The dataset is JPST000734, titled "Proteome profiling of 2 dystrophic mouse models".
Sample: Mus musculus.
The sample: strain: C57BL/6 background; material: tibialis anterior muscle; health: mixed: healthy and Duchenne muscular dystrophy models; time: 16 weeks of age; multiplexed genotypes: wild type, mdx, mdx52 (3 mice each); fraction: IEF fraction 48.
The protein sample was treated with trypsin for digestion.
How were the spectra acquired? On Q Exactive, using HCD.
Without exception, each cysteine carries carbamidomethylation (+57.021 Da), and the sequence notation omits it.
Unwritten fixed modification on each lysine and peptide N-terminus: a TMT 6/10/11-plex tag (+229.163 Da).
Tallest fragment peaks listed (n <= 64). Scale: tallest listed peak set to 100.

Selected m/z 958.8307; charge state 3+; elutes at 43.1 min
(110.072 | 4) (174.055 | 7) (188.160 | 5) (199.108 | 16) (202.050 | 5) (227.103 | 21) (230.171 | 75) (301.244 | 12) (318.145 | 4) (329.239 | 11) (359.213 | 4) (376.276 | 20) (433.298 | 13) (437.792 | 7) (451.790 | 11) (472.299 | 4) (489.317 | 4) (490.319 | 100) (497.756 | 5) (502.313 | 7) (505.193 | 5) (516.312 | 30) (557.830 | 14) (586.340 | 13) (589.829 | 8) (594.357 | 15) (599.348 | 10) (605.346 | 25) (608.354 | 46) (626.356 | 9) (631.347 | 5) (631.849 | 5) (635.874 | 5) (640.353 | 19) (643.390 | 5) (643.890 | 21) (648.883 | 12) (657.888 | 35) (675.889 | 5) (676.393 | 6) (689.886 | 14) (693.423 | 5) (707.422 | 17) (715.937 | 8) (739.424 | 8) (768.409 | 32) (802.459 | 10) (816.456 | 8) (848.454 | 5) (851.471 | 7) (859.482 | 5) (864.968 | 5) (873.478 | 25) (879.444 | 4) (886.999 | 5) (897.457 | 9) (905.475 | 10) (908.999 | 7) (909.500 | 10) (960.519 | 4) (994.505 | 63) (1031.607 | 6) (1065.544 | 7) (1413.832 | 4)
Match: VSKEEM(ox)TVVW(diox)NAPEYDGGK (fairly confident)
Calculated mass: 2873.4726 Da | Intensity explained: 60% | Cleavages seen: 16 of 18 | From protein: Titin (Ttn, A2ASS6) | Position in protein: 20196-20214 | Organism: Mus musculus | Observed mass: 2873.470 Da | Order taken from the database: S2-E4
Matched peaks: {"376.276": "y1+", "433.298": "y2+", "490.319": "y3+", "605.346": "y4+", "768.409": "y5+", "897.457": "y6+", "994.505": "y7+", "497.756": "y7++", "1065.544": "y8+", "329.239": "b1+", "451.790": "b4++", "1031.607": "b5+", "516.312": "b5++", "589.829": "b6++", "640.353": "b7++", "689.886": "b8++", "739.424": "b9++", "848.454": "b10++", "905.475": "b11++", "879.444": "y6-H2O+", "631.347": "b7-H2O++", "1413.832": "b9-CH4SO+", "301.244": "a1+", "199.108": "int PE-CO", "227.103": "int PE", "318.145": "int VW(diox)", "505.193": "int PEYD", "230.171": "intact tag", "631.849": "b7-H2O++ iso1"}